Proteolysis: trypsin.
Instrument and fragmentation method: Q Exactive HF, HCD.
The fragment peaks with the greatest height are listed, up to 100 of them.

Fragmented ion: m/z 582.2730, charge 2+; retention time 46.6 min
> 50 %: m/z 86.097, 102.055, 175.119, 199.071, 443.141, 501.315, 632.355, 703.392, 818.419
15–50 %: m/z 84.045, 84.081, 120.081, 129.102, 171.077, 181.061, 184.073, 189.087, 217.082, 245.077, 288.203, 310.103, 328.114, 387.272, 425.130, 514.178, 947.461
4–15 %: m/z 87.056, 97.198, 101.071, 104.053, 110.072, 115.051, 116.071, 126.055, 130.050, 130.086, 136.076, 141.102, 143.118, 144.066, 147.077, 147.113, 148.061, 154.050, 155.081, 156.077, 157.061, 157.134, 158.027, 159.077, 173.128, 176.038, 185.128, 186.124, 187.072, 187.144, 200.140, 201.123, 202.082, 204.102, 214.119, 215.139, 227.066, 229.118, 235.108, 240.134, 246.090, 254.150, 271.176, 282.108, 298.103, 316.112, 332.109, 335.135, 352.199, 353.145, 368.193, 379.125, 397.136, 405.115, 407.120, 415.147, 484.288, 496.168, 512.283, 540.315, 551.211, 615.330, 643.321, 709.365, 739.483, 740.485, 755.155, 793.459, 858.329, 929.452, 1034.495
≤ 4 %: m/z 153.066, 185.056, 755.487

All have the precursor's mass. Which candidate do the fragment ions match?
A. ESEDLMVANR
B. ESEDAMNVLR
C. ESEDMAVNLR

B fits best. In terms of matched b and y ions, the counts are 7 for A, 11 for B and 9 for C.

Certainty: 0.99
Peaks accounted for:
E-H2O immonium: 84.045
L/I immonium: 86.097
N immonium: 87.056
a1: 102.055
M immonium: 104.053
internal DA-CO: 159.077
y1: 175.119
internal NV-CO: 186.124
internal DA: 187.072
a2: 189.087
b2-H2O: 199.071
internal NV: 214.119
b2: 217.082
internal ED-H2O: 227.066
internal ED: 245.077
internal MN: 246.090
y2-NH3: 271.176
y2: 288.203
internal EDA-H2O: 298.103
internal EDA: 316.112
b3-H2O: 328.114
internal SED: 332.109
y6²⁺: 352.199
y3: 387.272
b4-H2O: 443.141
y4-NH3: 484.288
y4: 501.315
b5-H2O: 514.178
y5-NH3: 615.330
y5: 632.355
y6: 703.392
y7: 818.419
b8-H2O: 858.329
y8-H2O: 929.452
y8: 947.461
y9: 1034.495